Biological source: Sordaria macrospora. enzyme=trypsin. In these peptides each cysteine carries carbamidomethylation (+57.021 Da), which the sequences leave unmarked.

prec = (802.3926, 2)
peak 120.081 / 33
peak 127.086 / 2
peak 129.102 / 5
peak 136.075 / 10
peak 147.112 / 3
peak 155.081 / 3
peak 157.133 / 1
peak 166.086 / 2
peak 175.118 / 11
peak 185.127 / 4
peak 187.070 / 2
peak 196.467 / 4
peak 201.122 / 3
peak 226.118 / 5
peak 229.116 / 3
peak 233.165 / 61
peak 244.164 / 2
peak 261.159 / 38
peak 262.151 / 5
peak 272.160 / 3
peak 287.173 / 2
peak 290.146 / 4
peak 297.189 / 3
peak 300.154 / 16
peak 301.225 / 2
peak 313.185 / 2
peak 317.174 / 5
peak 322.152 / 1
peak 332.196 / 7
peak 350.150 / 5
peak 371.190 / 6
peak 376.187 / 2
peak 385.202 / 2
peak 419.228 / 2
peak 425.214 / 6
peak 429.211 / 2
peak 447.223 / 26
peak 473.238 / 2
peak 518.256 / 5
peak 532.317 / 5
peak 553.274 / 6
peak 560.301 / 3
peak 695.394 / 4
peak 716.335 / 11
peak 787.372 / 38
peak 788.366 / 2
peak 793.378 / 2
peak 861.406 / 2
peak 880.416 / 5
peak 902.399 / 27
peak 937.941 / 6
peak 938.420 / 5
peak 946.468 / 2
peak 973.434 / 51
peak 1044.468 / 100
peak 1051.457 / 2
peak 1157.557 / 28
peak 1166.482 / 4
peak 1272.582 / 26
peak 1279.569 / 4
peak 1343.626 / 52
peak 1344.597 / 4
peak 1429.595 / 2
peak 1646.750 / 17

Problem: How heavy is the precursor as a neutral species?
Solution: 1602.771 Da. Working: subtract the proton mass 1.00728 from the m/z, then multiply by 2.

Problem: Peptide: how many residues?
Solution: Residues: 14.

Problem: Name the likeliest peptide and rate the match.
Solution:
1) FIADIAADAYQYSR (0.99)

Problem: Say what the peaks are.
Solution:
* 120.081 = imm(F)
* 136.075 = imm(Y)
* 157.133 = int. IA-CO
* 175.118 = y1
* 185.127 = int. IA
* 187.070 = int. AD
* 201.122 = int. DI-CO
* 229.116 = int. DI
* 233.165 = a2
* 261.159 = b2
* 262.151 = y2
* 300.154 = int. IAD
* 332.196 = b3
* 371.190 = int. ADIA
* 419.228 = a4
* 425.214 = y3
* 429.211 = b4-H2O
* 447.223 = b4
* 553.274 = y4
* 560.301 = b5
* 716.335 = y5
* 787.372 = y6
* 793.378 = precursor-H2O^2+
* 902.399 = y7
* 973.434 = y8
* 1044.468 = y9
* 1157.557 = y10
* 1272.582 = y11
* 1343.626 = y12

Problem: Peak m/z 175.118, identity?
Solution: m/z 175.118 is y1: the last residue (R), charge 1+.

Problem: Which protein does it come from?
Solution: Transcription initiation factor TFIID subunit 10 (SMACR_00049, A0A8S8ZF43), residues 139 to 152.

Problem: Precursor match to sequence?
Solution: By calculation the m/z is 802.3912, which means an error of +1.8 ppm.